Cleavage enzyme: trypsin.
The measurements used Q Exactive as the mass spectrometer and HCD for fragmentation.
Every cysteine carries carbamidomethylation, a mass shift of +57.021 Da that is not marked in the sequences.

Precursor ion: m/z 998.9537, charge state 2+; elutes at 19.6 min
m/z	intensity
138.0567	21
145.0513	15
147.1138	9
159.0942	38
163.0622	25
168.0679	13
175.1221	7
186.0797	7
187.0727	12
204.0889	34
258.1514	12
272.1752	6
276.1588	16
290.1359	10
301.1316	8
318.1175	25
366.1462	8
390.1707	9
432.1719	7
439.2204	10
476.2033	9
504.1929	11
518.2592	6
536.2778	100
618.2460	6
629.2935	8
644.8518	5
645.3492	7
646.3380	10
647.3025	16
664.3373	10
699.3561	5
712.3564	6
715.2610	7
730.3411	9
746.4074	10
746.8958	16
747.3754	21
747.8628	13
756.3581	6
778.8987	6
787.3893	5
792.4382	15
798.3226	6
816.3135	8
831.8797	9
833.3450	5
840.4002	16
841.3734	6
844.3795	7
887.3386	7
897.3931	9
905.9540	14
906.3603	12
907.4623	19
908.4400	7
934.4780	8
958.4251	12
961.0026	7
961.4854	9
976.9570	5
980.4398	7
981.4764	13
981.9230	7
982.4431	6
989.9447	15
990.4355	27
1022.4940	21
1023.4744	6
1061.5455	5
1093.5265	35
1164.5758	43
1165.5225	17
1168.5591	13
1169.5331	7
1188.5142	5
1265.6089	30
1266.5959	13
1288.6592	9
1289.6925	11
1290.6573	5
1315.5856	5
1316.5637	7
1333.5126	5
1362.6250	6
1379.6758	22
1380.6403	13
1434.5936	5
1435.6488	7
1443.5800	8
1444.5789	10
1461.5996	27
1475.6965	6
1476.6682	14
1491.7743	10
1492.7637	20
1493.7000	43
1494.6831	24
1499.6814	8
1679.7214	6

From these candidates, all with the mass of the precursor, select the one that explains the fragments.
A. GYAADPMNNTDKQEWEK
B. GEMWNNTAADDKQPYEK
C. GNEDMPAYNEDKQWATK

B
Matched ions (b and y): 2 for A, 18 for B and 2 for C.

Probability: 0.99
Peak assignments: 536.2778 y4 | 1164.5758 y10 | 1493.7000 y13 | 159.0942 imm W | 1093.5265 y9 | 1265.6089 y11 | 990.4355 parent-NH3 2+ | 1461.5996 b13 | 318.1175 b3 | 1379.6758 y12 | 1022.4940 y8 | 907.4623 y7 | 840.4002 y14 2+ | 647.3025 y5-NH3 | 276.1588 y2 | 792.4382 y6 | 989.9447 parent-H2O 2+ | 1476.6682 y13-NH3 | 187.0727 b2 | 258.1514 y2-H2O | 504.1929 b4 | 1444.5789 b13-NH3 | 646.3380 y5-H2O | 439.2204 y3 | 664.3373 y5 | 897.3931 y15-NH3 2+ | 147.1138 y1 | 476.2033 a4 | 831.8797 y14-NH3 2+ | 390.1707 int PYE | 816.3135 b7-NH3 | 1443.5800 b13-H2O | 301.1316 int WN | 887.3386 b8-NH3 | 715.2610 b6-NH3 | 432.1719 int MWN | 1362.6250 y12-NH3 | 1475.6965 y13-H2O | 518.2592 y4-H2O | 618.2460 b5 | 833.3450 b7